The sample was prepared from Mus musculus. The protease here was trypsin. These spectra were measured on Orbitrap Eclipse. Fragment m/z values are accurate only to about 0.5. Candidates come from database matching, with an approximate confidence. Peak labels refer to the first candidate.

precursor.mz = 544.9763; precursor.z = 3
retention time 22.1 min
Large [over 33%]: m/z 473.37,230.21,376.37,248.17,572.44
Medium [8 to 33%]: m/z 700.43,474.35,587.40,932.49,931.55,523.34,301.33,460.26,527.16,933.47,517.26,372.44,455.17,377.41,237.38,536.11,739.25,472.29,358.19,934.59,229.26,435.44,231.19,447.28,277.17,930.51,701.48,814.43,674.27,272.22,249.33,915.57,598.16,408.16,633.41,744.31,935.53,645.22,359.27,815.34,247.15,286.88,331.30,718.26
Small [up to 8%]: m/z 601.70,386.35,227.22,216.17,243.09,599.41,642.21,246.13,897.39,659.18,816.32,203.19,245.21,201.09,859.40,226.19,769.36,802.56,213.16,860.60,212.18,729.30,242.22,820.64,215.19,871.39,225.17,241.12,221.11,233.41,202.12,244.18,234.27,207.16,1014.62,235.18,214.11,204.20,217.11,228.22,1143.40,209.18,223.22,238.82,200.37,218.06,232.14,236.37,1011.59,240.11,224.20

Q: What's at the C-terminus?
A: K (lysine).

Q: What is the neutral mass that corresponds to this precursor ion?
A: 1631.907 Da; that is (m/z − 1.00728) times 3.

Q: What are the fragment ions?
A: y1 = 376.37, y3 = 587.40, b1 = 301.33, b2 = 372.44, b4 = 572.44, b6 = 814.43, b7 = 915.57, y2^2+ or b3^2+ = 237.38, y2 or b3 = 473.37, b5 or y4-18 = 700.43, y1 isotope = 377.41

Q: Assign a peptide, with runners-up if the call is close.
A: [TMT6plex]-AATVQNTMNPK[TMT6plex]
Estimated probability: 99%

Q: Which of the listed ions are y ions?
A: y1 and y3.

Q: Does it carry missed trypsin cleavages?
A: No site was missed.

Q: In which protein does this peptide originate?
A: Ankyrin repeat and SAM domain-containing protein 4B (Anks4b, Q8K3X6), residues 120 to 130.

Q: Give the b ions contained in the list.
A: b1, b2, b4, b6 and b7.